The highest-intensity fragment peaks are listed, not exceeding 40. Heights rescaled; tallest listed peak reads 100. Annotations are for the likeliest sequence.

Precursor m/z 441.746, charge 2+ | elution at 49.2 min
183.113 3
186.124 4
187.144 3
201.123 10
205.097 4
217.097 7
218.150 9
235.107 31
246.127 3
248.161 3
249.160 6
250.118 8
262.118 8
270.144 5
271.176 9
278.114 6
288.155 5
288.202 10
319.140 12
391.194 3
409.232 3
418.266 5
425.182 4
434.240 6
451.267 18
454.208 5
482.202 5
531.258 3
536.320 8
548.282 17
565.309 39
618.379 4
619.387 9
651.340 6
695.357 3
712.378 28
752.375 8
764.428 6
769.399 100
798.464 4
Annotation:
mz,ion
288.202,y2
451.267,y3
565.309,y4
712.378,y5
769.399,y6
271.176,y2-NH3
434.240,y3-NH3
548.282,y4-NH3
695.357,y5-NH3
752.375,y6-NH3
205.097,internal GF
250.118,internal NY-CO
262.118,internal FN
278.114,internal NY
319.140,internal GFN
391.194,internal NYL
425.182,internal FNY
482.202,internal GFNY
Possible peptides: {"LGFNYLR": "99%"}
PTMs: none; Chemical formula: C42H63N11O10; Calculated mass: 881.4759 Da; Explained intensity: 67%; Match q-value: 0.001; Organism: Leishmania mexicana; Precursor neutral mass: 881.477 Da; Residues whose order the peaks leave open: L6-R7

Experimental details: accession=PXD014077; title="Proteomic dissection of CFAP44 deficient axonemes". The sample analysed here came from Leishmania mexicana MHOM/GT/2001/U1103. Recorded for this sample: strain: MHOM/GT/2001/U1103 Cas9 T7; material: flagellar skeletons (axonemes) of promastigotes; genotype: parental (Cas9 T7); extract: detergent- and salt-insoluble flagellar skeleton fraction. Digestion of the proteins employed trypsin. The measurements used Q Exactive as the mass spectrometer and HCD for fragmentation.